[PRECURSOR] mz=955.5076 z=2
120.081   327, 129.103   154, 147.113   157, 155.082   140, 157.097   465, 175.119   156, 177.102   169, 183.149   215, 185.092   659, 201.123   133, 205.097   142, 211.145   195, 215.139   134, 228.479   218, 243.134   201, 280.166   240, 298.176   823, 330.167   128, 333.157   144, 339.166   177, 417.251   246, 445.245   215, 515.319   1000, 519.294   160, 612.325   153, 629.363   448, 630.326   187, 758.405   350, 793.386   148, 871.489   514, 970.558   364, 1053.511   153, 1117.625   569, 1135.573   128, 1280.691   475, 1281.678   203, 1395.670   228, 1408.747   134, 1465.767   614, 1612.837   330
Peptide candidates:
* SPLFGQYFVLENPGTIK: 99%
Mods: none
Calculated monoisotopic mass: 1908.9985 Da
Precursor mass error: +1.1 ppm
Cleavages seen: 12 of 16
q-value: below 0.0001
Protein match: Mitochondrial amidoxime-reducing component 1 (MTARC1, Q5VT66)
Location: 311-327
Taxon: Homo sapiens
Observed mass: 1909.001 Da
Order not fixed by the main ion series: S1-P2, P13-I16
Annotated peaks:
mz,ion
120.081,imm F
129.103,y1-H2O
147.113,y1
155.082,int. PG
157.097,a2
177.102,int. FG-CO
183.149,int. PL-CO
185.092,b2
205.097,int. FG
211.145,int. PL
215.139,int. TI
243.134,int. LE
280.166,b3-H2O
298.176,b3
333.157,int. FGQ
417.251,a4
445.245,b4
515.319,y5
629.363,y6
630.326,b6
758.405,y7
793.386,b7
871.489,y8
970.558,y9
1117.625,y10
1135.573,b10-NH3
1280.691,y11
1408.747,y12
1465.767,y13
1612.837,y14

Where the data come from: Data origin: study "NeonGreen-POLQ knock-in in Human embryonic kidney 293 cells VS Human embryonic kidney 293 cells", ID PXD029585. organism=Homo sapiens. Conditions of this sample: strain: HEK-293T; material: nuclear extract; extract: mNeonGreen-Trap immunoprecipitation. The peptides come from proteins digested with trypsin. Spectra from Orbitrap Exploris 480, fragmentation method HCD.